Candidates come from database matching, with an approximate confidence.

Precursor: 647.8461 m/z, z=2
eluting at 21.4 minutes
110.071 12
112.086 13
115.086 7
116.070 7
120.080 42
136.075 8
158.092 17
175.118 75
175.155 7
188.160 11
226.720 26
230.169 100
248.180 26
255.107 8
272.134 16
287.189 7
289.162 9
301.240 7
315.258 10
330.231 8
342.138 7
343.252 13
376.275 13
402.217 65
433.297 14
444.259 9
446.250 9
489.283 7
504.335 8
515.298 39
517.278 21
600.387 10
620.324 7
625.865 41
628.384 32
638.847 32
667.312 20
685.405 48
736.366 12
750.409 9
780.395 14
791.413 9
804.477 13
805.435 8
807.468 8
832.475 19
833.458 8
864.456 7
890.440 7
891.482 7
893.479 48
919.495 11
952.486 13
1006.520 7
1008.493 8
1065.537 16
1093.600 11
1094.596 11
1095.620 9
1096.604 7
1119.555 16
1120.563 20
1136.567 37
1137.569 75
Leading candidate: [TMT6plex]-GDLIGFSSNR
Estimated probability: 99%
Modified residues: a TMT 6/10/11-plex tag on the N-terminus
Monoisotopic mass: 1293.6880 Da
Bond coverage: 9 of 9
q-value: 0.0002
Measured neutral mass: 1293.678 Da
Residues the ladder does not order: none
Explained peaks:
Imm-R-NH3	112.086
Imm-F	120.080
y1-NH3	158.092
y1	175.118
tag ion	230.169
y2-NH3	272.134
b1	287.189
y2	289.162
b2	402.217
b3	515.298
a4	600.387
b4	628.384
precursor-H2O^2	638.847
y6	667.312
b5	685.405
y7	780.395
a6	804.477
b6	832.475
y8	893.479
b7	919.495
b8	1006.520
y9	1008.493
b9	1120.563

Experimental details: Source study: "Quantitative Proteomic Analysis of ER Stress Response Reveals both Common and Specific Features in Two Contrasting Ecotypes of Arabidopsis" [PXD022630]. Sampled organism(s): Arabidopsis thaliana. Sample details: material: whole seedlings. Proteolytic enzyme: trypsin. MS/MS on Q Exactive, fragmentation by HCD.